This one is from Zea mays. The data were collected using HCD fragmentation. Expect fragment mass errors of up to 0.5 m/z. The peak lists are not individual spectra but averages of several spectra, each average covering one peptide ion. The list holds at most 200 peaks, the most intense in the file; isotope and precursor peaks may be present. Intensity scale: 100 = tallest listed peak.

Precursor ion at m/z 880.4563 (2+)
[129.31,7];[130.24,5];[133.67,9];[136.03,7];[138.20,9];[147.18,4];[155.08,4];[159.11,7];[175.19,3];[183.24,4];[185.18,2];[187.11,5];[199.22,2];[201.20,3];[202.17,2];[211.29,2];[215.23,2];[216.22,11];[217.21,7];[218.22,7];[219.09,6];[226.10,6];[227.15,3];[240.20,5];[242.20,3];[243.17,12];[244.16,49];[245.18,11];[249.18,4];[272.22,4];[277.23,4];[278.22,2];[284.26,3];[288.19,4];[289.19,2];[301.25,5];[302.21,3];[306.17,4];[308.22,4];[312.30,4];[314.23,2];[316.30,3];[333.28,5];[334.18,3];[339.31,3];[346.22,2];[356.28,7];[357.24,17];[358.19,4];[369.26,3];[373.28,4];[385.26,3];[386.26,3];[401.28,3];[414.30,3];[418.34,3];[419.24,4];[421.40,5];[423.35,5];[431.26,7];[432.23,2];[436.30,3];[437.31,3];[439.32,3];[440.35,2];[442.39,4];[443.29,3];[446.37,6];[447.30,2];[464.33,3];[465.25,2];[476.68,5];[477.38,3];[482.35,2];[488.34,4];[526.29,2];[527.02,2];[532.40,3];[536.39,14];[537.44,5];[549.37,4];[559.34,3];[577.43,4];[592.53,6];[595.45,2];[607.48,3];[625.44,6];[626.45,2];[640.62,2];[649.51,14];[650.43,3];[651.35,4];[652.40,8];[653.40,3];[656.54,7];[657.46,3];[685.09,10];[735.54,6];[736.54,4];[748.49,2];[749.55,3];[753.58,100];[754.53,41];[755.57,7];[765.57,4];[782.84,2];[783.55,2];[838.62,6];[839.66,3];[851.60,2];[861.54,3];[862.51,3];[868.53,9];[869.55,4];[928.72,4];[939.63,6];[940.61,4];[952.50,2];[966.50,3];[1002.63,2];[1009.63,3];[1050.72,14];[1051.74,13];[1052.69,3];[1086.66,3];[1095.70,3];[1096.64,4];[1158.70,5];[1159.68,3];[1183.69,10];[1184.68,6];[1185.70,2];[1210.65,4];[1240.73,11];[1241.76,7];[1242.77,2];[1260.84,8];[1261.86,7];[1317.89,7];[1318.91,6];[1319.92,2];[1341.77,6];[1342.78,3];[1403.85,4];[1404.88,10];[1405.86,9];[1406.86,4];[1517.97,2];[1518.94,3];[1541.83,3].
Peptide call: GWLYGPFADPPILDAK (confidence 0.99)
Mods: none
Elemental formula: C86H122N18O22
Share of listed intensity explained: 39%
Stretches of unproven order: G1-W2, P6-F7, P11-I12
Peak identities:
147.18	y1
218.22	y2
333.28	y3
446.37	y4
656.54	y6
753.58	y7
868.53	y8
939.63	y9
1183.69	y11
1240.73	y12
1403.85	y13
244.16	b2
357.24	b3
201.20	y2-NH3
226.10	b2-H2O
339.31	b3-H2O
216.22	a2
549.37	a5
136.03	imm Y
159.11	imm W
358.19	b3 13C
447.30	y4 13C
657.46	y6 13C
754.53	y7 13C
869.55	y8 13C
940.61	y9 13C
1184.68	y11 13C
1241.76	y12 13C